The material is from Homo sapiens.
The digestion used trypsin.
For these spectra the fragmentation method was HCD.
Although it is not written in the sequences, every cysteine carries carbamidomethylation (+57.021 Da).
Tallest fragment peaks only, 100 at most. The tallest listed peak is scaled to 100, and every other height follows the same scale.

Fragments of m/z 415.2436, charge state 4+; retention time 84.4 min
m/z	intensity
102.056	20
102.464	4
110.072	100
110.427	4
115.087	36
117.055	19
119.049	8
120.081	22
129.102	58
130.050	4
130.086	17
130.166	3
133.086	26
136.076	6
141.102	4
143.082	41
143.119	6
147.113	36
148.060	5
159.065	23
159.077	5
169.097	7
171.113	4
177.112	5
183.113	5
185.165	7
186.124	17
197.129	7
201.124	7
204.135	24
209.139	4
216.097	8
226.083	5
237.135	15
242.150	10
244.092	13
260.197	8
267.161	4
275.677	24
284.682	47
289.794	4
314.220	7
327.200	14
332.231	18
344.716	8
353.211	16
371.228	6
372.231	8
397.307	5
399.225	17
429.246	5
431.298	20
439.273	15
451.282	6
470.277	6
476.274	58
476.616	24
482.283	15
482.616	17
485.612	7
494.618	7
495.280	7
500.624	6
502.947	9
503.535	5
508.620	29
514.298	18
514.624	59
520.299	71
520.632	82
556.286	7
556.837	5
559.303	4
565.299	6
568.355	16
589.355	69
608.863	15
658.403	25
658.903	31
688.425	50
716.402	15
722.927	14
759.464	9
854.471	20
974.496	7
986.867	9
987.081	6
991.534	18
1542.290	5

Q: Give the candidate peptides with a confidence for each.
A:
1. VNEVERLIHHVKGK (0.99)

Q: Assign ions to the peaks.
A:
147.113  y1
204.135  y2
332.231  y3
431.298  y4
568.355  y5
284.682  y5²⁺
353.211  y6²⁺
608.863  y10²⁺
658.403  y11²⁺
439.273  y11³⁺
722.927  y12²⁺
482.283  y12³⁺
520.299  y13³⁺
485.612  b12³⁺
129.102  y1-H2O
130.086  y1-NH3
314.220  y3-H2O
186.124  a2
102.056  E immonium
110.072  H immonium
482.616  y12³⁺+i
520.632  y13³⁺+i
658.903  y11²⁺+i

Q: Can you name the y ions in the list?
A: y1, y2, y3, y4, y5, y6, y10, y11, y12 and y13.

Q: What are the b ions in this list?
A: b12.

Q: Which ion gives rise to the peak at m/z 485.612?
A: It is b12³⁺ at m/z 485.612: the first 12 residues (VNEVERLIHHVK), charge 3+.

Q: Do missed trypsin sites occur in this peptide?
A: The enzyme failed to cut after R6 and K12, giving a count of 2.